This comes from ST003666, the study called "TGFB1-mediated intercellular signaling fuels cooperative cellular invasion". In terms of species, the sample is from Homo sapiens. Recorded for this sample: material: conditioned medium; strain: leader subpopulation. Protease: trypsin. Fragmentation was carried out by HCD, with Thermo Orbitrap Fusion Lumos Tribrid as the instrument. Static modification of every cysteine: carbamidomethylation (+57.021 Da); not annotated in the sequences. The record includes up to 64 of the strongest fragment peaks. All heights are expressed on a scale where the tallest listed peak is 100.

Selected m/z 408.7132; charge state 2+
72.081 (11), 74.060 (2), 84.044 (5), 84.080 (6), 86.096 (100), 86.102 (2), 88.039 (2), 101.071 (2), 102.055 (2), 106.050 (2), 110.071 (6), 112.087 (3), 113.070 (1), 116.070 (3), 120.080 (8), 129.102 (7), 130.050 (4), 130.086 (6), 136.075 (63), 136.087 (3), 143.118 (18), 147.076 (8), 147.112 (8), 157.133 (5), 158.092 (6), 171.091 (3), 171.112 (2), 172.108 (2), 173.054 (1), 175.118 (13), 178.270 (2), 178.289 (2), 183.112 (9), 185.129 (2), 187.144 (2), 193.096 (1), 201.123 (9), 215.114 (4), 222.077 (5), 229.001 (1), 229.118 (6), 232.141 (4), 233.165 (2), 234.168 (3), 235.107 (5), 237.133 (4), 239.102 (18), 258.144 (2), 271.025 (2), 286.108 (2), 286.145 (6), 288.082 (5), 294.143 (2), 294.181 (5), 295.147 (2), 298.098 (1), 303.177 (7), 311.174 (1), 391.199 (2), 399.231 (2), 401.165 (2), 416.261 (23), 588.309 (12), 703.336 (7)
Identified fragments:
- imm(L/I), 86.10
- imm(D), 88.04
- imm(R-NH3), 112.09
- internal-LA-CO, 157.13
- y1-NH3, 158.09
- internal-DG, 173.05
- y1, 175.12
- internal-LA, 185.13
- a2, 201.12
- y2-NH3, 215.11
- b2, 229.12
- y2, 232.14
- a3, 258.14
- internal-DGD, 288.08
- y3, 303.18
- y4-NH3, 399.23
- b4, 401.17
- y4, 416.26
- y6, 588.31
- y7, 703.34
Peptide: LDGDLAGR - 99%
Chemical formula: C33H57N11O13
Mass error: -2.3 ppm
Cleavages seen: 6 of 7
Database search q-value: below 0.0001
Taxon: Homo sapiens
Measured neutral mass: 815.412 Da
Order not fixed by the main ion series: G3-D4